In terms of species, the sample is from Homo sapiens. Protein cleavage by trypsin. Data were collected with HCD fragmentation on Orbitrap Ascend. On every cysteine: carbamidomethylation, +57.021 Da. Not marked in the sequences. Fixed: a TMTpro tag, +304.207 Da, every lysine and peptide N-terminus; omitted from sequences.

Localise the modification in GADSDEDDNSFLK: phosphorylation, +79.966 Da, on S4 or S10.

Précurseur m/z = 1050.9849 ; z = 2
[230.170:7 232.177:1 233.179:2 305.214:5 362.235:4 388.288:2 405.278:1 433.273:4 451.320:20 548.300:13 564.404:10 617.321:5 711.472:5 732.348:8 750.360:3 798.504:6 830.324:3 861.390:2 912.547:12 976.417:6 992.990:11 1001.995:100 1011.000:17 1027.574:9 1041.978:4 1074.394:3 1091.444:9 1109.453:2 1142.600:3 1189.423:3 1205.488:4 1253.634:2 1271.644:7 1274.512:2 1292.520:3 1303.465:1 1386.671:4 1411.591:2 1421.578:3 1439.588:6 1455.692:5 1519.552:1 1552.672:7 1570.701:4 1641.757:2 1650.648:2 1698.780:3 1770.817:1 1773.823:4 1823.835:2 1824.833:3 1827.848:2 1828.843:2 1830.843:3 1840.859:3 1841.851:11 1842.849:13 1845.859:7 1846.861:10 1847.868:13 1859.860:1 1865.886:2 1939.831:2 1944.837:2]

Compatible with y5 at 912.547, y6 at 1027.574 and y8 at 1271.644: S4. Not compatible: S10. The site is S4, and the peptide is written GADS[Phospho]DEDDNSFLK.

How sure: secure, 99%
Fragment matches:
* 305.214 = tag ion
* 362.235 = b1
* 405.278 = a2
* 433.273 = b2
* 451.320 = y1
* 548.300 = b3
* 564.404 = y2
* 617.321 = b4-H3PO4
* 711.472 = y3
* 732.348 = b5-H3PO4
* 798.504 = y4
* 830.324 = b5
* 861.390 = b6-H3PO4
* 912.547 = y5
* 976.417 = b7-H3PO4
* 1001.995 = prec-H3PO4^2+
* 1027.574 = y6
* 1041.978 = prec-H2O^2+
* 1074.394 = b7
* 1091.444 = b8-H3PO4
* 1142.600 = y7
* 1189.423 = b8
* 1205.488 = b9-H3PO4
* 1253.634 = y8-H2O
* 1271.644 = y8
* 1292.520 = b10-H3PO4
* 1303.465 = b9
* 1386.671 = y9
* 1439.588 = b11-H3PO4
* 1455.692 = y10-H3PO4
* 1519.552 = b11-H2O
* 1552.672 = b12-H3PO4
* 1641.757 = y12-H3PO4
* 1650.648 = b12